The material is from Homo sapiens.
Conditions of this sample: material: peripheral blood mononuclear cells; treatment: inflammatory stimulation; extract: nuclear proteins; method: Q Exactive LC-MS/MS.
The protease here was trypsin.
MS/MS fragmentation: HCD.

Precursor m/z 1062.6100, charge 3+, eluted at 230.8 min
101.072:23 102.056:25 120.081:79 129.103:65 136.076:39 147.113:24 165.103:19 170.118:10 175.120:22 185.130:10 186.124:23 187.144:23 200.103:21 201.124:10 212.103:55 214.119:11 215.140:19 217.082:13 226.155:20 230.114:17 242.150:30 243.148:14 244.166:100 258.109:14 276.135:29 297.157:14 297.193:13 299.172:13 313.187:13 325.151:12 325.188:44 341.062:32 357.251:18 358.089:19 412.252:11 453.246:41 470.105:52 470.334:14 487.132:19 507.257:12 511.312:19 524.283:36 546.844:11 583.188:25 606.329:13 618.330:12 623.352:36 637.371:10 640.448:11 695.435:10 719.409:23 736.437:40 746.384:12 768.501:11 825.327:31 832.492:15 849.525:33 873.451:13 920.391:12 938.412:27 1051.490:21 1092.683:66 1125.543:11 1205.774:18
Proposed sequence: N[Deamidated]DEELNKLLGKVTIAQGGVLPNIQAVLLPK
Confidence: unlikely, 30%
Not ruled out: NDEELNKLLGKVTIAQ[Deamidated]GGVLPNIQAVLLPK (unlikely, 25%); NDEELN[Deamidated]KLLGKVTIAQGGVLPNIQAVLLPK (unlikely, 25%); NDEELNKLLGKVTIAQGGVLPNIQAVLLPK via the M+1 peak (unlikely, 5%)
Observed mass: 3184.808 Da
Labelled peaks for the first candidate:
101.072 → imm. Q
102.056 → imm. E
129.103 → y1-18
147.113 → y1
226.155 → y2-18
244.166 → y2
357.251 → y3
470.334 → y4
546.844 → y10^2
640.448 → y6
768.501 → y7
1092.683 → y10
1205.774 → y11